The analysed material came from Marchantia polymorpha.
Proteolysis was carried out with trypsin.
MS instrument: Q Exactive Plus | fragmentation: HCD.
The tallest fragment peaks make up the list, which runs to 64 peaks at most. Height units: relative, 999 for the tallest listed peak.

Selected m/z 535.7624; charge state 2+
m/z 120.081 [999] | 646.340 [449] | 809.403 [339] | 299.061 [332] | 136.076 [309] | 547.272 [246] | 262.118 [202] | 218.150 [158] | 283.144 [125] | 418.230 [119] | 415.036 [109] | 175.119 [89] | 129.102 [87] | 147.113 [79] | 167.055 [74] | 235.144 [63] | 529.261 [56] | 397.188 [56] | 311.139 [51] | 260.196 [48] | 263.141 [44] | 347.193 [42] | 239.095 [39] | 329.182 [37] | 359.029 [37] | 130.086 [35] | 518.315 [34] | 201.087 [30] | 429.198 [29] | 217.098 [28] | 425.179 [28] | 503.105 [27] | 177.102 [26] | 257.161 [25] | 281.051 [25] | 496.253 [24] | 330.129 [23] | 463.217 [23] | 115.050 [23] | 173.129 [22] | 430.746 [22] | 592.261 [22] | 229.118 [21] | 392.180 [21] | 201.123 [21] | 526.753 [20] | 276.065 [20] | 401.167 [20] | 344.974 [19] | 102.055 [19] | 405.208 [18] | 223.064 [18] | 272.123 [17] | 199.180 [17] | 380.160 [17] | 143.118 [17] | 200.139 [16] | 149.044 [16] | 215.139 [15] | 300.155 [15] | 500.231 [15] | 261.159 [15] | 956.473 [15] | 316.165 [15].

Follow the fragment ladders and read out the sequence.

Precursor at m/z 535.7624 and 2+, hence neutral mass 1069.510 Da.

y series, read from the C-terminus, starting from water plus a proton (19.018):
y1 147.113: +128.095 = K
y2 218.150: +71.037 = A
y3 347.193: +129.043 = E
y4 418.230: +71.037 = A
y5 547.272: +129.042 = E
y6 646.340: +99.068 = V
y7 809.403: +163.063 = Y
y8 956.473: +147.070 = F
The last y ion falls 114.04 short of MH+, which corresponds to maybe N, or G + G

b fragments, read from the N-terminus, starting with one proton (1.007):
b? 115.050: +114.043 = maybe N, or G + G
b? 262.118: +147.068 = F
b? 425.179: +163.061 = Y

These singly charged ions give only part of the sequence: <114.043>FYVEAEAK.

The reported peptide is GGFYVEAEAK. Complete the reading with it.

GG accounts for the 114.043 gap (calc. 114.043).
Calculated mass 1069.508 Da; observed 1069.510 Da.

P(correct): 99%
Annotated peaks: 120.081 [imm. F], 646.340 [y6], 809.403 [y7], 136.076 [imm. Y], 547.272 [y5], 262.118 [b3], 218.150 [y2], 283.144 [internal FY-CO], 418.230 [y4], 129.102 [y1-H2O], 147.113 [y1], 235.144 [internal YV-CO], 529.261 [y5-H2O], 397.188 [a4], 311.139 [internal FY], 263.141 [internal YV], 347.193 [y3], 329.182 [y3-H2O], 130.086 [y1-NH3], 201.087 [internal EA], 429.198 [internal VEAE], 425.179 [b4], 330.129 [internal EAE], 463.217 [internal YVEA], 115.050 [b2], 229.118 [internal VE], 392.180 [internal YVE], 201.123 [y2-NH3], 526.753 [parent-H2O++], 401.167 [internal EAEA], 102.055 [imm. E], 405.208 [y7++], 272.123 [internal AEA], 200.139 [y2-H2O], 300.155 [internal VEA], 956.473 [y8]